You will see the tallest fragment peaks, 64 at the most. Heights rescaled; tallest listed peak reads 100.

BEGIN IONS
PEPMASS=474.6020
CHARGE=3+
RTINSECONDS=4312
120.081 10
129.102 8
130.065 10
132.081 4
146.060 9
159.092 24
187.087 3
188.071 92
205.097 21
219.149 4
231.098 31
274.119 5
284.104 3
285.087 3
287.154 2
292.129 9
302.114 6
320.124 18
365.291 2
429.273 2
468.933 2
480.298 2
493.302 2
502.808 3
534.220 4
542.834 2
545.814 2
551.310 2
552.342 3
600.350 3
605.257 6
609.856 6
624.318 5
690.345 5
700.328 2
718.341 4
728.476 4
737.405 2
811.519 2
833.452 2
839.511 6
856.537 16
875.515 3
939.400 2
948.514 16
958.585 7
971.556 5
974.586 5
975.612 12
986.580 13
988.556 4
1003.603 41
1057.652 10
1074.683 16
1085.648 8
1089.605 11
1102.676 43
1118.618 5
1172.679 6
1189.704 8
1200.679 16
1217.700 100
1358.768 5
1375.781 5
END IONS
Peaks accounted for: {"205.097": "y1 +W", "320.124": "y2 +D", "728.476": "b6", "856.537": "b7 +Q", "1003.603": "b8 +F", "1102.676": "b9 +V", "1217.700": "b10 +D", "187.087": "y1-H2O", "302.114": "y2-H2O", "839.511": "b7-NH3", "986.580": "b8-NH3", "493.302": "b8-H2O++", "1085.648": "b9-NH3", "542.834": "b9-H2O++", "1200.679": "b10-NH3", "600.350": "b10-H2O++", "975.612": "a8", "1074.683": "a9", "1189.704": "a10", "120.081": "imm F", "159.092": "imm W"}
Best hit: KTKRTIQFVDW
Assignment confidence: 0.99
Other contenders: none
Modified residues: none
Molecular formula: C66H104N18O17
Intensity explained: 54%
Bonds covered: 5 of 10
Residues the ladder does not order: K1-I6

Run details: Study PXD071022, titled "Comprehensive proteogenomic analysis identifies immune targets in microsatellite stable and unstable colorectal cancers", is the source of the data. Sample source (organism): Homo sapiens. Recorded for this sample: material: primary tumor tissue (colon); clinical group: colorectal adenocarcinoma; extract: HLA class I peptides (W6/32 immunoprecipitation). No protease was added before measurement. Analysis was carried out on Orbitrap Ascend.